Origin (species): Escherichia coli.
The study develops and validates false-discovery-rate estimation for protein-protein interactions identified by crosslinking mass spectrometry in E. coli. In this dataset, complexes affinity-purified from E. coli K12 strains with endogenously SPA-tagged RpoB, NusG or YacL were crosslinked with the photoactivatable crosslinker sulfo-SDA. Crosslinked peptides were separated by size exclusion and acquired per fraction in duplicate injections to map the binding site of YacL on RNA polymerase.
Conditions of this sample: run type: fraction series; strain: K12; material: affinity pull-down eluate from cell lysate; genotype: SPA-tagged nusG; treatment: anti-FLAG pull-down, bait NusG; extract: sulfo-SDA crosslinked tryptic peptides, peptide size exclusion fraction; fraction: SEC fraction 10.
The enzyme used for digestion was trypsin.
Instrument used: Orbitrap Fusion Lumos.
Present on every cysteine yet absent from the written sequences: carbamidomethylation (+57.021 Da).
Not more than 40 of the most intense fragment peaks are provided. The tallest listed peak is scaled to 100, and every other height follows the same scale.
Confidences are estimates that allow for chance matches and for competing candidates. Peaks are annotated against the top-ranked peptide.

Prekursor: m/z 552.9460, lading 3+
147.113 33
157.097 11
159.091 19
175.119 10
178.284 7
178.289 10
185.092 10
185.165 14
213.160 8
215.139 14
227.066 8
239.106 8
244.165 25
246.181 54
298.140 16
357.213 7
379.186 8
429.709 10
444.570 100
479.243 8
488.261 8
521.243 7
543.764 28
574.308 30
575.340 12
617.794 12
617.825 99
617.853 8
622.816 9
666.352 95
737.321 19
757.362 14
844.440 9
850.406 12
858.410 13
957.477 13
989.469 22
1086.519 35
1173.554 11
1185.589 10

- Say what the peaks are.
  y_1 147.113; y_2 246.181; y_5 575.340; y_8 844.440; y_10^2 574.308; y_11^2 617.825; y_12^2 666.352; y_12^3 444.570; b_2 227.066; y_3-H2O 357.213; a_3 298.140; internal-PS-CO 157.097; internal-PS 185.092; internal-PSFR 488.261

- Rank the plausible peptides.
  (pyro)-QDVPSFRPGDTVEVK
Match probability: 99%
Runners-up: -